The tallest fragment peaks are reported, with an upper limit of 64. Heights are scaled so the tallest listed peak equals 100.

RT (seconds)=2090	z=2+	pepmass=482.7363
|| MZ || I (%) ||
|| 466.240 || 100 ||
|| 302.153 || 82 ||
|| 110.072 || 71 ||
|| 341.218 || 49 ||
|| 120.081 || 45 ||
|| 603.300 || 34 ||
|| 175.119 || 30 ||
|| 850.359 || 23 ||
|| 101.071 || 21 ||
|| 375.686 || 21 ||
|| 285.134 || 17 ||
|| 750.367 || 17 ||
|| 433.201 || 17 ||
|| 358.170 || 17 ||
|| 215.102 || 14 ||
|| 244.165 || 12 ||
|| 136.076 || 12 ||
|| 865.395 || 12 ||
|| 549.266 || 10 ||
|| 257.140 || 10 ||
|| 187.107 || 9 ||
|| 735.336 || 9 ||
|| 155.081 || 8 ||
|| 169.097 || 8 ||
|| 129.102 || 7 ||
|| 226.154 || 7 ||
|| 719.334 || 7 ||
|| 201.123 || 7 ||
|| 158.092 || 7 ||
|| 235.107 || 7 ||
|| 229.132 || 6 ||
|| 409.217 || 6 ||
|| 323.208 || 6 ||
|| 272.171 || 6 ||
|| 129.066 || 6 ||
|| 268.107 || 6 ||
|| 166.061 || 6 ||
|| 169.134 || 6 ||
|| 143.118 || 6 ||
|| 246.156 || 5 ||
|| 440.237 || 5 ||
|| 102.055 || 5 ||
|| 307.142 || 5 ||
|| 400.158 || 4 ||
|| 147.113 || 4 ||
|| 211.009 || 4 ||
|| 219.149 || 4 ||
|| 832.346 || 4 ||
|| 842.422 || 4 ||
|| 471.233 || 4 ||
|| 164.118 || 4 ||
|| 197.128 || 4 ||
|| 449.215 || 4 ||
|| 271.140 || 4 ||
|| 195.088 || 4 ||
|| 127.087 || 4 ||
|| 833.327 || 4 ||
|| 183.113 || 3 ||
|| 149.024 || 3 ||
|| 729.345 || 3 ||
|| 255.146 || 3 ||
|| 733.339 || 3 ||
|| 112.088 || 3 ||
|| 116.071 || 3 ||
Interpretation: VDFHGYAR, 99%
PTMs: none; Elemental formula: C44H61N13O12; Monoisotopic mass: 963.4563 Da; Precursor error: +1.8 ppm; Intensity explained: 64%; Backbone bonds with an ion: 7 of 7; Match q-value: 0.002; Termini: one end was not made by the enzyme; Order taken from the database: none
Labelled peaks: {"110.07": "imm(H)", "112.09": "imm(R-NH3)", "120.08": "imm(F)", "136.08": "imm(Y)", "158.09": "y1-NH3", "175.12": "y1", "187.11": "a2", "195.09": "internal-HG", "215.10": "b2", "229.13": "y2-NH3", "235.11": "internal-YA", "246.16": "y2", "257.14": "internal-FH-CO", "285.13": "internal-FH", "302.15": "y5²⁺", "375.69": "y6²⁺", "400.16": "internal-DFH", "409.22": "y3", "433.20": "y7²⁺", "449.22": "y4-NH3", "466.24": "y4", "603.30": "y5", "733.34": "y6-NH3", "750.37": "y6", "865.40": "y7"}

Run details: Digested with trypsin. Peptides were fragmented with HCD and the spectra were recorded on Q Exactive HF.